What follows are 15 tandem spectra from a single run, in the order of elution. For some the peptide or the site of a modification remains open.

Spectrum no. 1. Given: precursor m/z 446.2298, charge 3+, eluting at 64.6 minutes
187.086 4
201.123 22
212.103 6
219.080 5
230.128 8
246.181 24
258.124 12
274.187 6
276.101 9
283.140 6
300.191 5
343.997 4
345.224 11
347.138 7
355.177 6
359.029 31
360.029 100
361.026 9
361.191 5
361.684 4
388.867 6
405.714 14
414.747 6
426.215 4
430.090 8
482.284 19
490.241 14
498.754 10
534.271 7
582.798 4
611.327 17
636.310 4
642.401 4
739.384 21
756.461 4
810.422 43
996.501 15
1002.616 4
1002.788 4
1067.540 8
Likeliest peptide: ATPAWAQEHAVR, 99%
Peak identities: y7 at 810.422 | y6 at 739.384 | y4 at 482.284 | y5 at 611.327 | y8 at 996.501 | y7^2 at 405.714 | y8-NH3^2 at 490.241 | y3 at 345.224 | y8^2 at 498.754 | y9 at 1067.540 | y9^2 at 534.271 | int(PAW) at 355.177 | y10^3 at 388.867 | y2 at 274.187 | y6-H2O^2 at 361.191 | y10^2 at 582.798 | y6-NH3^2 at 361.684 | int(PAWA) at 426.215

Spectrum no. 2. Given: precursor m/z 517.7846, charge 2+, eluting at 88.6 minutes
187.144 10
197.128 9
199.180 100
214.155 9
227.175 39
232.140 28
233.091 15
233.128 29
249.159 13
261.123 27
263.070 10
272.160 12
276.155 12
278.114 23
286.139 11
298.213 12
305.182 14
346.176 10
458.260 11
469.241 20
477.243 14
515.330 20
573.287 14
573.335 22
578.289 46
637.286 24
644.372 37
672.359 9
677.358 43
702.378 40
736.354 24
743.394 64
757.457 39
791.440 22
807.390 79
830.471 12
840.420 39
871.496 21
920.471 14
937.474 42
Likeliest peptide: GFKEIIDGR, 90%
Peak identities: y6 at 702.378 | y2 at 232.140 | y5 at 573.335 | y7 at 830.471
Further peaks fit a co-eluting peptide: LLAVDM(ox)VEK (2+), giving b2 at 227.175 | y2 at 276.155 | b3 at 298.213 | y5 at 637.286 | y6 at 736.354 | y7 at 807.390 | y8 at 920.471

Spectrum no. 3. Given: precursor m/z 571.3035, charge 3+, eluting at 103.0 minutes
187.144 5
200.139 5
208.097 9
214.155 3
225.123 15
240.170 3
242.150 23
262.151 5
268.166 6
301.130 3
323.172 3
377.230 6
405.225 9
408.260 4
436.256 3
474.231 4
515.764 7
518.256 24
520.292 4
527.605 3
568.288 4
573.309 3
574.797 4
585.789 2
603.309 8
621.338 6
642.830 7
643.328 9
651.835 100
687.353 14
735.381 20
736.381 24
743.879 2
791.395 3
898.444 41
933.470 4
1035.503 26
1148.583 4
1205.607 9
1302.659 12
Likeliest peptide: IQPAPGLHYNTTMLR, 99%
Peak identities: y11^2 at 651.835 | y7 at 898.444 | y8 at 1035.503 | y8^2 at 518.256 | b2 at 242.150 | y6 at 735.381 | b2-NH3 at 225.123 | y12^2 at 687.353 | y11 at 1302.659 | int(PGLH) at 405.225 | y10 at 1205.607 | y11-NH3^2 at 643.328 | y10^2 at 603.309 | y11-H2O^2 at 642.830 | int(PGL) at 268.166 | y5 at 621.338 | y9^2 at 574.797 | y9 at 1148.583 | int(PGLHY) at 568.288 | y4 at 520.292 | int(PAPG) at 323.172 | int(HY) at 301.130 | y14-NH3^2 at 791.395 | a2 at 214.155 | int(PAPGL) at 436.256

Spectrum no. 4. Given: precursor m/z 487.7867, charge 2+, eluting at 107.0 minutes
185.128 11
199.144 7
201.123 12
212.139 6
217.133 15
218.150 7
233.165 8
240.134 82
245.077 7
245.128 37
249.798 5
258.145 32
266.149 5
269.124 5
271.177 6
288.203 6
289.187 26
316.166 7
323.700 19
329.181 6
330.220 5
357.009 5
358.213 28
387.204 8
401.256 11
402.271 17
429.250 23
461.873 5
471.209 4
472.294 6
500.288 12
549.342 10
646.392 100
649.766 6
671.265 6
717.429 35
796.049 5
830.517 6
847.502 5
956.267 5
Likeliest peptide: GSLAPFIAAK, 99%
Peak identities: y6 at 646.392 | b3-H2O at 240.134 | int(PF) at 245.128 | y7 at 717.429 | b3 at 258.145 | int(PFI) at 358.213 | y3 at 289.187 | int(LAPF) at 429.250 | y6^2 at 323.700 | y4 at 402.271 | int(PF-CO) at 217.133 | y2-NH3 at 201.123 | int(PFIAA) at 500.288 | int(LA) at 185.128 | y5 at 549.342 | int(APF) at 316.166 | y2 at 218.150 | y8 at 830.517 | b4 at 329.181 | y3-H2O at 271.177

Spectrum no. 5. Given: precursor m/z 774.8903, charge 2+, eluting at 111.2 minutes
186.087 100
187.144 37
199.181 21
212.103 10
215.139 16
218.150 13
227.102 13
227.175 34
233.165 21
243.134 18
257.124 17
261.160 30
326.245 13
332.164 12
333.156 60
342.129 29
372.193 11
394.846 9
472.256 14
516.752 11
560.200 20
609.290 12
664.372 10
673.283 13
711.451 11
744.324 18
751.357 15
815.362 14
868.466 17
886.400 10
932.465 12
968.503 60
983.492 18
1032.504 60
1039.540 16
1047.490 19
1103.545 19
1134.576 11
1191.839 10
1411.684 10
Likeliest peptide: GQFLAPEDM(ox)ALAAAK, 90%
Peak identities: b2 at 186.087 | b3 at 333.156 | y10 at 1032.504 | y10-CH4SO at 968.503 | int(PED) at 342.129 | int(PEDM(ox)A) at 560.200 | y11 at 1103.545 | y11-CH4SO at 1039.540 | y2 at 218.150 | int(PEDM(ox)AL) at 673.283 | int(M(ox)AL) at 332.164 | y10^2 at 516.752

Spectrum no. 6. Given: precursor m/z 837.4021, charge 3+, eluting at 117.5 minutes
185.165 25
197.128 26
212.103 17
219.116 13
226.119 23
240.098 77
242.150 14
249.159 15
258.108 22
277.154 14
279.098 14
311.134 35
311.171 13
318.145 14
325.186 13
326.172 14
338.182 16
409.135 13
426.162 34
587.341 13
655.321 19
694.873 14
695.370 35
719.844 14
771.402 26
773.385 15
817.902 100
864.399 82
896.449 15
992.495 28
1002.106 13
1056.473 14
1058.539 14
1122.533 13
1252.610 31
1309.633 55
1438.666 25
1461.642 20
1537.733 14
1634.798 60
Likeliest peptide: EQADYIGVPVEGPYKPEHYRY, 90%
Peak identities: y13^2 at 817.902 | y6 at 864.399 | b2-H2O at 240.098 | y13 at 1634.798 | y10 at 1309.633 | b3-H2O at 311.134 | b4-H2O at 426.162 | y9 at 1252.610 | y7 at 992.495 | int(VP) at 197.128 | y11 at 1438.666 | b2 at 258.108 | y10^2 at 655.321 | y2 at 338.182 | int(YI-CO) at 249.159 | int(DY) at 279.098 | int(PVE) at 326.172 | y11^2 at 719.844 | y12 at 1537.733 | int(GPY) at 318.145 | int(YI) at 277.154

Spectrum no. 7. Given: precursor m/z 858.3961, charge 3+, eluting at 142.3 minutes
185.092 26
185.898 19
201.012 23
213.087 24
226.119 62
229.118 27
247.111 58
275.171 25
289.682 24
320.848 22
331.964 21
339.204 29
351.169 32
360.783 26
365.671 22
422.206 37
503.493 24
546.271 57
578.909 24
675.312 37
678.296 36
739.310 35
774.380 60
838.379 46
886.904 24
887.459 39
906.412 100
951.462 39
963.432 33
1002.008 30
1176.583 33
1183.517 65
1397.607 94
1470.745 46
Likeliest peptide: WRDGYIDGYGVDPQLVEGMAGM(ox)K, 90%
Peak identities: b7 at 906.412 | b12 at 1397.607 | b10 at 1183.517 | int(PQ) at 226.119 | y8-CH4SO at 774.380 | y6-CH4SO at 546.271 | y8 at 838.379 | y9-CH4SO at 887.459 | y9 at 951.462 | y4 at 422.206 | y7-CH4SO at 675.312 | b5 at 678.296 | y7 at 739.310 | b8 at 963.432 | y11 at 1176.583 | y3 at 351.169 | int(PQL) at 339.204 | int(ID) at 229.118 | int(DP-CO) at 185.092 | int(DP) at 213.087

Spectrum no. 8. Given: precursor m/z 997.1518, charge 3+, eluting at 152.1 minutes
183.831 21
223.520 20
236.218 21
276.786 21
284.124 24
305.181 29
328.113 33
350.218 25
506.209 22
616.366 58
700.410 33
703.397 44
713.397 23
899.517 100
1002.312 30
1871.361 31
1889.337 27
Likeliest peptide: LVHQYMNTMNGPADFLEEPVSPITGTK, 60%
Peak identities: y9 at 899.517 | y6 at 616.366 | y7 at 703.397 | y3 at 305.181 | b3 at 350.218 | int(PAD) at 284.124

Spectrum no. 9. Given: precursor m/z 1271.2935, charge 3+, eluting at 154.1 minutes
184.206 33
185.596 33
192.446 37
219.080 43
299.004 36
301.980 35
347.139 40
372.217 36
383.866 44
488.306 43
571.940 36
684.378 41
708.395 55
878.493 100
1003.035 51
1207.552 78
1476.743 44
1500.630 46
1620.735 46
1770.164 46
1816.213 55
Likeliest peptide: AM(ox)QLALEEDRFQGDITTEATVDQNQLGLGYIEVK, 60%
Peak identities: y8 at 878.493 | y6 at 708.395 | b14 at 1620.735 | y13 at 1476.743 | y4 at 488.306 | b2 at 219.080 | b3 at 347.139

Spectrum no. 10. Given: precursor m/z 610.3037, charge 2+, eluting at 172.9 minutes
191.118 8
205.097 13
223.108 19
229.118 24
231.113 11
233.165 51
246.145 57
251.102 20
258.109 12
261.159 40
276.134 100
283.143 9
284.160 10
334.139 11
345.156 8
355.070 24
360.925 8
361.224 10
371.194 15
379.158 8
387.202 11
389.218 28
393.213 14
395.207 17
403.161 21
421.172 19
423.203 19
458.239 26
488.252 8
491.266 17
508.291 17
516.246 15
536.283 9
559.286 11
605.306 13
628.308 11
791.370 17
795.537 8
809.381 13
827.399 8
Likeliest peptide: YSTSIFGAFLN, 90%
Peak identities: int(FGA) at 276.134 | y2 at 246.145 | int(IFGA) at 389.218 | y2-NH3 at 229.118 | b2 at 251.102 | a2 at 223.108 | int(FGAF) at 423.203 | b4-H2O at 421.172 | y3 at 393.213 | b8-H2O at 809.381 | b3-H2O at 334.139 | b8 at 827.399

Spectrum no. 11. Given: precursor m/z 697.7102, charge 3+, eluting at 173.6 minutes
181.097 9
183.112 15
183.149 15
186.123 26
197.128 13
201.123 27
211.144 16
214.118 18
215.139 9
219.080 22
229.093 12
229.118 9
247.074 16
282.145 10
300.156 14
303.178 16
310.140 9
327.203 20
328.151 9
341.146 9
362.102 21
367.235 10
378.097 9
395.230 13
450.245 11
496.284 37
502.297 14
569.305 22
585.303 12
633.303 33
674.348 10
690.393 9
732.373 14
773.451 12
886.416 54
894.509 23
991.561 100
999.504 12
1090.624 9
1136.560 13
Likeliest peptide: EVAIFNPTEVPPNYLFLK, 90%
Peak identities: y8 at 991.561 | y8^2 at 496.284 | a2 at 201.123 | y7 at 894.509 | int(PPNYLF) at 732.373 | b3 at 300.156 | b4-H2O at 395.230 | int(PPNYL) at 585.303 | b6 at 674.348 | b3-H2O at 282.145 | int(PTE) at 328.151 | y9 at 1090.624 | b2 at 229.118 | int(PTE-H2O) at 310.140

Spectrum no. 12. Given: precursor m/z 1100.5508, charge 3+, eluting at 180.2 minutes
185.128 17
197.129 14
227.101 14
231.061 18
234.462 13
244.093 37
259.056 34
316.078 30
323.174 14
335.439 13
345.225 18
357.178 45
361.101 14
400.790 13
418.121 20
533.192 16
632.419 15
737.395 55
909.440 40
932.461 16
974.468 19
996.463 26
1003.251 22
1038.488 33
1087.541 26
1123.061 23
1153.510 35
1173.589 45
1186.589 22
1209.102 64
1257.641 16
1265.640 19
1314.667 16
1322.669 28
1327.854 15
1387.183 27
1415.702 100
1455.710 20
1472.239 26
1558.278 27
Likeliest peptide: LAGDIGENLATAILNATQNSEPEIFEQRER, 90%
Peak identities: y25^2 at 1415.702 | y21^2 at 1209.102 | b4 at 357.178 | y20^2 at 1173.589 | int(EN) at 244.093 | y23^2 at 1322.669 | y24^2 at 1387.183 | y28^2 at 1558.278 | y18^2 at 1087.541 | y26^2 at 1472.239 | y19^2 at 1123.061 | y9-NH3 at 1186.589 | y16^2 at 974.468 | y22^2 at 1265.640 | b2 at 185.128 | int(EP) at 227.101

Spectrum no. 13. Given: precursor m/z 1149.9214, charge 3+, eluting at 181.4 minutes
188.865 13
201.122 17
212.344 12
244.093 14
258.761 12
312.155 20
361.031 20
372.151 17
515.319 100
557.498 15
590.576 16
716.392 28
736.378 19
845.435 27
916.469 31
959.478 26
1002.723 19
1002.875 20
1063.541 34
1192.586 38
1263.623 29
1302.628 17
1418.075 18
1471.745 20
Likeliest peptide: TKLGNSETQSIVETIVNEQLAEFAESNPGTLK, 90%
Peak identities: y5 at 515.319 | y11 at 1192.586 | y10 at 1063.541 | y9 at 916.469 | y12 at 1263.623 | y7 at 716.392 | y8 at 845.435 | b9 at 959.478 | int(NEQ) at 372.151 | y4-NH3^2 at 201.122 | int(NE) at 244.093

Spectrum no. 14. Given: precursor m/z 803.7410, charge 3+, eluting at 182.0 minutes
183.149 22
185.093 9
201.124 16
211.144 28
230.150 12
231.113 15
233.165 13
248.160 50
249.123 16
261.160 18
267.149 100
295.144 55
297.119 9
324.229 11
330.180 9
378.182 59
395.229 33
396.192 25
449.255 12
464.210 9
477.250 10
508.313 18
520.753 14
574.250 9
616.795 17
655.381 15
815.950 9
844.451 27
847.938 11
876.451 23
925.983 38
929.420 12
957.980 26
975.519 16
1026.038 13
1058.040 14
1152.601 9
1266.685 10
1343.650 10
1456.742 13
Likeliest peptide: FFTVYGPWGRPDM(ox)ALFLFTK, 90%
Peak identities: a2 at 267.149 | b3-H2O at 378.182 | b2 at 295.144 | y2 at 248.160 | y16-CH4SO^2 at 925.983 | y3 at 395.229 | y15-CH4SO^2 at 844.451 | y16^2 at 957.980 | b3 at 396.192 | y15^2 at 876.451 | y4 at 508.313 | int(LF) at 261.160 | int(FT) at 249.123 | int(TV) at 201.124 | y5 at 655.381 | int(FT-H2O) at 231.113 | y18^2 at 1058.040 | y18-CH4SO^2 at 1026.038 | int(LF-CO) at 233.165 | y2-H2O at 230.150 | y14^2 at 847.938 | b4-H2O at 477.250

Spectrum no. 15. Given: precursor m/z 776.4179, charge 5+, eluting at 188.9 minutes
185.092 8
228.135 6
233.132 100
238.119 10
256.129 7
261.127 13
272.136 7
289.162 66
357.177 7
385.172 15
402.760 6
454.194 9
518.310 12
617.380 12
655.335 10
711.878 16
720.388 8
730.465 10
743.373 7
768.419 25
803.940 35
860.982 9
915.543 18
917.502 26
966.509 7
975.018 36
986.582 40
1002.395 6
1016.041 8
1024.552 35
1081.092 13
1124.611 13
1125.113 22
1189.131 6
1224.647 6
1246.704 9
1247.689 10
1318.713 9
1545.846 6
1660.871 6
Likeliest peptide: M(ox)IPLGLHVLGQAPSAESLVDNLALLVSHSRPELDNR, 90%
Peak identities: a2 at 233.132 | y2 at 289.162 | y17^2 at 975.018 | y18^2 at 1024.552 | y14^2 at 803.940 | y16^2 at 917.502 | y13^2 at 768.419 | y20^2 isotope at 1125.113 | y12^2 at 711.878 | int(PSAE) at 385.172 | b2 at 261.127 | y20^2 at 1124.611 | y19^2 at 1081.092 | int(PLGLH) at 518.310 | int(PLGLHV) at 617.380 | y11^2 at 655.335 | int(APS-H2O) at 238.119 | b12 at 1246.704 | y18-NH3^2 at 1016.041 | int(PS) at 185.092 | y17-NH3^2 at 966.509 | int(APS) at 256.129 | y6 at 743.373 | y2-NH3 at 272.136 | y22^2 at 1224.647 | y21^2 at 1189.131 | int(NL) at 228.135

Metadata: Origin (species): Chlorobaculum tepidum TLS. Protein cleavage by trypsin. Fragmentation = HCD.